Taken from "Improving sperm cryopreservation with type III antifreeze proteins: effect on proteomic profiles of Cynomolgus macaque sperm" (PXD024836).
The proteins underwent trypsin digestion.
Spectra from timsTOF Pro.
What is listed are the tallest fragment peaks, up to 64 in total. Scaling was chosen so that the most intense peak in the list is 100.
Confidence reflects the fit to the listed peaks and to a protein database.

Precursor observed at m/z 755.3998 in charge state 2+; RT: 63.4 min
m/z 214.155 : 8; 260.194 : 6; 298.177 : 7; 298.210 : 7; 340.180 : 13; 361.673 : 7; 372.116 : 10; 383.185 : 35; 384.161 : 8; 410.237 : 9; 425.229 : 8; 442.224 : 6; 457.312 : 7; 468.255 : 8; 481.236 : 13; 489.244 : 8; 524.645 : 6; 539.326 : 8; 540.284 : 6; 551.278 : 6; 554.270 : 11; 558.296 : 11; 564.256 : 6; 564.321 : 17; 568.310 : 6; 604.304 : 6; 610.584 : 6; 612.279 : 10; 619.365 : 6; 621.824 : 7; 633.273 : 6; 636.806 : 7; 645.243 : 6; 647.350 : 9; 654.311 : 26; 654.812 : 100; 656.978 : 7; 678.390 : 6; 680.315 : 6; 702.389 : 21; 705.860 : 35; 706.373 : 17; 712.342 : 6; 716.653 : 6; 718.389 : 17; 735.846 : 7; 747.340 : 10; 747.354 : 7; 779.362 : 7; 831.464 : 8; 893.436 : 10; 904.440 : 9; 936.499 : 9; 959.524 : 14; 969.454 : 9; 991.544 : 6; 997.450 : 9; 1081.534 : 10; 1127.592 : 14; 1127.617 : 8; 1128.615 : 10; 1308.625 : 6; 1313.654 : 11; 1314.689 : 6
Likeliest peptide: VPADPAQLAAQMLGK (99%)
Modified residues: none | Chemical formula: C66H112N18O20S | Intensity explained: 26% | Bonds covered: 8 of 14 | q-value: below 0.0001
What each peak is: {"383.185": "b4", "410.237": "int. PAQL", "551.278": "b6", "564.321": "y11++", "621.824": "y12++", "647.350": "y6", "705.860": "y14++", "718.389": "y7", "831.464": "y8", "959.524": "y9", "1127.617": "y11", "1128.615": "y11 isotope", "1313.654": "y13"}